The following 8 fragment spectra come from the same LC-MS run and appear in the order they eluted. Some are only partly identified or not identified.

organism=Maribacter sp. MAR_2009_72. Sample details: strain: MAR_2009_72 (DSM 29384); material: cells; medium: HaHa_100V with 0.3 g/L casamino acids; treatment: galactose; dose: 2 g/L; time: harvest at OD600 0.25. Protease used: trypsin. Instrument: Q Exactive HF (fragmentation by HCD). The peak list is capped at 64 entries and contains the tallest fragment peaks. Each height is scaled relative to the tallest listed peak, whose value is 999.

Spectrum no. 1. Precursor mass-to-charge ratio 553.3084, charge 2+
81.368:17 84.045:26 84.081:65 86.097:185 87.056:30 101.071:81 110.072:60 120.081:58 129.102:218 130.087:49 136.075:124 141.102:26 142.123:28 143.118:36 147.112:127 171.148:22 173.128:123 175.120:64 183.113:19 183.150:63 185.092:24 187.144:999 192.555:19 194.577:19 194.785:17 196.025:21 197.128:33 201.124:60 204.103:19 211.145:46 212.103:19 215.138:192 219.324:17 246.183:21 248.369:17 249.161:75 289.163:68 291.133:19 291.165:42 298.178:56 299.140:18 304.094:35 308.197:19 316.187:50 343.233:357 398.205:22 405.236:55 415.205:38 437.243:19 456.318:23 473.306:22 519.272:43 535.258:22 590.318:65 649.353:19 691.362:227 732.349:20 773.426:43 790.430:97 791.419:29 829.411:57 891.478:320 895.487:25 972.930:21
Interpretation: unknown

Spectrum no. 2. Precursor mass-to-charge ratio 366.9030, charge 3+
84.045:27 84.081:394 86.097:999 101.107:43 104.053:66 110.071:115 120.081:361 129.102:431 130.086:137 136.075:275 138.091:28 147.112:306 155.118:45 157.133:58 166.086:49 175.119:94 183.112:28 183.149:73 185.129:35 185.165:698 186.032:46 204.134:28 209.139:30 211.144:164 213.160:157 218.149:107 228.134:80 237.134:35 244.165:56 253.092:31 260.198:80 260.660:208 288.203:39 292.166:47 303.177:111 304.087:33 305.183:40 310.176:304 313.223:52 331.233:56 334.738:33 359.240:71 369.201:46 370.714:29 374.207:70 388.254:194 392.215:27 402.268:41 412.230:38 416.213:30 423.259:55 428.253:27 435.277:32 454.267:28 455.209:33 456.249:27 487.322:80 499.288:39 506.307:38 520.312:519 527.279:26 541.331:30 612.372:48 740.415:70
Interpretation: IKADLAVGAIK 0.90
Chemical formula: C50H91N13O14; Mass error: +5.7 ppm; Bonds covered: 8 of 10
What each peak is:
84.045 27 ?
84.081 394 Imm-K-NH3
86.097 999 Imm-L/I
101.107 43 Imm-K
104.053 66 ?
110.071 115 ?
120.081 361 ?
129.102 431 y1-H2O
130.086 137 y1-NH3
136.075 275 ?
138.091 28 ?
147.112 306 y1
155.118 45 ?
157.133 58 ?
166.086 49 ?
175.119 94 ?
183.112 28 ?
183.149 73 ?
185.129 35 ?
185.165 698 ?
186.032 46 ?
204.134 28 ?
209.139 30 ?
211.144 164 ?
213.160 157 ?
218.149 107 ?
228.134 80 int. AVG
237.134 35 ?
244.165 56 y5²⁺
253.092 31 ?
260.198 80 y2
260.660 208 ?
288.203 39 ?
292.166 47 ?
303.177 111 ?
304.087 33 ?
305.183 40 ?
310.176 304 ?
313.223 52 b3
331.233 56 y3
334.738 33 ?
359.240 71 ?
369.201 46 ?
370.714 29 ?
374.207 70 ?
388.254 194 y4
392.215 27 ?
402.268 41 ?
412.230 38 ?
416.213 30 ?
423.259 55 ?
428.253 27 b4
435.277 32 ?
454.267 28 ?
455.209 33 ?
456.249 27 ?
487.322 80 y5
499.288 39 ?
506.307 38 ?
520.312 519 ?
527.279 26 ?
541.331 30 b5
612.372 48 b6
740.415 70 ?

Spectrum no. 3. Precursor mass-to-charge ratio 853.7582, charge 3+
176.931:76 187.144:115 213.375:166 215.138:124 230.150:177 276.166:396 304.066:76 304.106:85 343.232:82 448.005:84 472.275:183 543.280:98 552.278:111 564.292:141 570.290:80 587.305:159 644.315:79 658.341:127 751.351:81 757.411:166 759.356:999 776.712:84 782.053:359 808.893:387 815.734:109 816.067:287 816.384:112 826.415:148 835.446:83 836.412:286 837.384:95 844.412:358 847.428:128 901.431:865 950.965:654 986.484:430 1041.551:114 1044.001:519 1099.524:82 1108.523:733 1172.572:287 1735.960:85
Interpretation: no reliable match

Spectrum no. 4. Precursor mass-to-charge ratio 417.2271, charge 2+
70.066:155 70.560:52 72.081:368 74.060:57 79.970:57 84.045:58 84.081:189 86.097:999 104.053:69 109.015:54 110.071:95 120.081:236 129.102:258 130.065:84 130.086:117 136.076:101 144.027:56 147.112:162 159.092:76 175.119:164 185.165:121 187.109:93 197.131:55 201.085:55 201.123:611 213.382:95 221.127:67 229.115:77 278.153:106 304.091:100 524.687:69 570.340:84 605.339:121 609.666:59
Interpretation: not identified

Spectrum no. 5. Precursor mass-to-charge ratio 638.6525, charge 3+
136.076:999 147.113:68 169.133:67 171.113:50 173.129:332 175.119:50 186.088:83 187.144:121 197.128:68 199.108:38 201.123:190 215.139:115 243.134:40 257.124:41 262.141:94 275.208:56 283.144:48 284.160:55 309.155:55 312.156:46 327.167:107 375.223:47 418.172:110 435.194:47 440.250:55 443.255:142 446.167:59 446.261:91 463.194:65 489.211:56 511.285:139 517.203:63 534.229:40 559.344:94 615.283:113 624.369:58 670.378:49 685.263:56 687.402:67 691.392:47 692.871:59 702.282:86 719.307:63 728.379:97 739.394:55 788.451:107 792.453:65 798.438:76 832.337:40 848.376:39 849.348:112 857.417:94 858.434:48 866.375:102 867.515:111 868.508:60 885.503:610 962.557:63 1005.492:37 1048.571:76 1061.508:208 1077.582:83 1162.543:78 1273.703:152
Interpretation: AGGNYAGQFYPTQLAIDK 0.95
Chemical formula: C87H128N22O27; Mass error: +2.0 ppm; Bonds covered: 13 of 17
What each peak is:
136.076 999 Imm-Y
147.113 68 y1
169.133 67 ?
171.113 50 int. PT-CO
173.129 332 ?
175.119 50 ?
186.088 83 b3
187.144 121 ?
197.128 68 ?
199.108 38 int. PT
201.123 190 ?
215.139 115 ?
243.134 40 ?
257.124 41 int. AGQ
262.141 94 y2
275.208 56 ?
283.144 48 ?
284.160 55 ?
309.155 55 int. PTQ-H2O
312.156 46 ?
327.167 107 int. PTQ
375.223 47 y3
418.172 110 ?
435.194 47 ?
440.250 55 int. PTQL
443.255 142 y8²⁺
446.167 59 b5-NH3
446.261 91 y4
463.194 65 b5
489.211 56 ?
511.285 139 int. PTQLA
517.203 63 b6-NH3
534.229 40 b6
559.344 94 y5
615.283 113 ?
624.369 58 int. PTQLAI
670.378 49 y6-NH3
685.263 56 ?
687.402 67 y6
691.392 47 ?
692.871 59 ?
702.282 86 b8-NH3
719.307 63 b8
728.379 97 ?
739.394 55 ?
788.451 107 y7
792.453 65 ?
798.438 76 ?
832.337 40 ?
848.376 39 b9-H2O
849.348 112 b9-NH3
857.417 94 ?
858.434 48 ?
866.375 102 b9
867.515 111 ?
868.508 60 ?
885.503 610 y8
962.557 63 ?
1005.492 37 ?
1048.571 76 y9
1061.508 208 ?
1077.582 83 ?
1162.543 78 ?
1273.703 152 ?

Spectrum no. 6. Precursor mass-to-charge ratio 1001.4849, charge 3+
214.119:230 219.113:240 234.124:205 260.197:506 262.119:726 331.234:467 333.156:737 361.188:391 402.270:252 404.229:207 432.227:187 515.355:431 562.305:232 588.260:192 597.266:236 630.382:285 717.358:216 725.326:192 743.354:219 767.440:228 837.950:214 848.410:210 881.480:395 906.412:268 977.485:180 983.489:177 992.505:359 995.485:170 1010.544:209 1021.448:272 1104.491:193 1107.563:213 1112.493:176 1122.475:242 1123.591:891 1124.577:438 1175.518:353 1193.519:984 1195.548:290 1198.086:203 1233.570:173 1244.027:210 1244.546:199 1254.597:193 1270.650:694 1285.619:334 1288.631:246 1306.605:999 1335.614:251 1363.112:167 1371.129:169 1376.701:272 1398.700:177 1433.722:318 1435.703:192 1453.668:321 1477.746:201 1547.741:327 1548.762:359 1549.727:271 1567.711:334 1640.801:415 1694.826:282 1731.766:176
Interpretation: SFNVSSHYDSAIFNYFNKNHDIAALK 0.90
Chemical formula: C137H196N36O41; Mass error: -1.0 ppm; Bonds covered: 7 of 25
What each peak is:
214.119 230 ?
219.113 240 ?
234.124 205 ?
260.197 506 y2
262.119 726 ?
331.234 467 y3
333.156 737 ?
361.188 391 ?
402.270 252 y4
404.229 207 ?
432.227 187 ?
515.355 431 y5
562.305 232 ?
588.260 192 ?
597.266 236 ?
630.382 285 y6
717.358 216 ?
725.326 192 ?
743.354 219 ?
767.440 228 y7
837.950 214 ?
848.410 210 ?
881.480 395 y8
906.412 268 ?
977.485 180 ?
983.489 177 ?
992.505 359 ?
995.485 170 precursor-H2O³⁺
1010.544 209 ?
1021.448 272 ?
1104.491 193 ?
1107.563 213 ?
1112.493 176 ?
1122.475 242 ?
1123.591 891 ?
1124.577 438 ?
1175.518 353 ?
1193.519 984 ?
1195.548 290 ?
1198.086 203 ?
1233.570 173 ?
1244.027 210 ?
1244.546 199 b21²⁺
1254.597 193 ?
1270.650 694 ?
1285.619 334 ?
1288.631 246 ?
1306.605 999 ?
1335.614 251 ?
1363.112 167 b24-H2O²⁺
1371.129 169 ?
1376.701 272 ?
1398.700 177 ?
1433.722 318 ?
1435.703 192 ?
1453.668 321 ?
1477.746 201 ?
1547.741 327 ?
1548.762 359 ?
1549.727 271 ?
1567.711 334 ?
1640.801 415 ?
1694.826 282 ?
1731.766 176 ?

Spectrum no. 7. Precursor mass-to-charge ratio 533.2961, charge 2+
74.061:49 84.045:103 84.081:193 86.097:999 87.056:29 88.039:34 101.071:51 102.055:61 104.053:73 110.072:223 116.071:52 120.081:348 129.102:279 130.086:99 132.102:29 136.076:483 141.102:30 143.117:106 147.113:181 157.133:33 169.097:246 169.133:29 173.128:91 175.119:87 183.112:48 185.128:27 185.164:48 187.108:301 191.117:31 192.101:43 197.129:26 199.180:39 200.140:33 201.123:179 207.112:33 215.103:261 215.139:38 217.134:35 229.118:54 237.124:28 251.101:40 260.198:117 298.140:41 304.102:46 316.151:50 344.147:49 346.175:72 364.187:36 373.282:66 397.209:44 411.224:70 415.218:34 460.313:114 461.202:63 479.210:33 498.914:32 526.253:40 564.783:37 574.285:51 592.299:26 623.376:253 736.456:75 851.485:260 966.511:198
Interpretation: VTDFETLLK 0.85; or another sequence or form 0.15
Chemical formula: C49H80N10O16; Mass error: +2.1 ppm; Bonds covered: 6 of 8
What each peak is:
74.061 49 Imm-T
84.045 103 Imm-E-H2O
84.081 193 Imm-K-NH3
86.097 999 Imm-L/I
87.056 29 ?
88.039 34 Imm-D
101.071 51 ?
102.055 61 Imm-E
104.053 73 ?
110.072 223 ?
116.071 52 ?
120.081 348 Imm-F
129.102 279 y1-H2O
130.086 99 y1-NH3
132.102 29 ?
136.076 483 ?
141.102 30 ?
143.117 106 ?
147.113 181 y1
157.133 33 ?
169.097 246 ?
169.133 29 ?
173.128 91 a2
175.119 87 ?
183.112 48 b2-H2O
185.128 27 ?
185.164 48 ?
187.108 301 ?
191.117 31 ?
192.101 43 ?
197.129 26 ?
199.180 39 ?
200.140 33 ?
201.123 179 b2
207.112 33 ?
215.103 261 ?
215.139 38 ?
217.134 35 ?
229.118 54 ?
237.124 28 ?
251.101 40 ?
260.198 117 y2
298.140 41 b3-H2O
304.102 46 ?
316.151 50 b3
344.147 49 ?
346.175 72 ?
364.187 36 ?
373.282 66 y3
397.209 44 ?
411.224 70 ?
415.218 34 ?
460.313 114 ?
461.202 63 ?
479.210 33 ?
498.914 32 ?
526.253 40 ?
564.783 37 ?
574.285 51 ?
592.299 26 ?
623.376 253 ?
736.456 75 ?
851.485 260 ?
966.511 198 y8

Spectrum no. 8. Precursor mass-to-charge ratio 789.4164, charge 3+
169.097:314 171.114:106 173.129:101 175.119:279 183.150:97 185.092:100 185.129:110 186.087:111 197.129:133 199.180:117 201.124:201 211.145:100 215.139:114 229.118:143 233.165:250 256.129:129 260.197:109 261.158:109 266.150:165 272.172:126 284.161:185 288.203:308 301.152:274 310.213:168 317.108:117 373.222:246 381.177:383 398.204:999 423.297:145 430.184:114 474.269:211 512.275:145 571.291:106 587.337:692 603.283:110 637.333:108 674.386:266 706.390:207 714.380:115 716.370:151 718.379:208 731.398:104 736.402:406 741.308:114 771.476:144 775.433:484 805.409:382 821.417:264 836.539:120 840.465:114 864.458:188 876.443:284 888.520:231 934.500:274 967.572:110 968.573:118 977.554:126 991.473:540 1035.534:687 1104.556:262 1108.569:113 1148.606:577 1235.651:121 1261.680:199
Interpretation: none found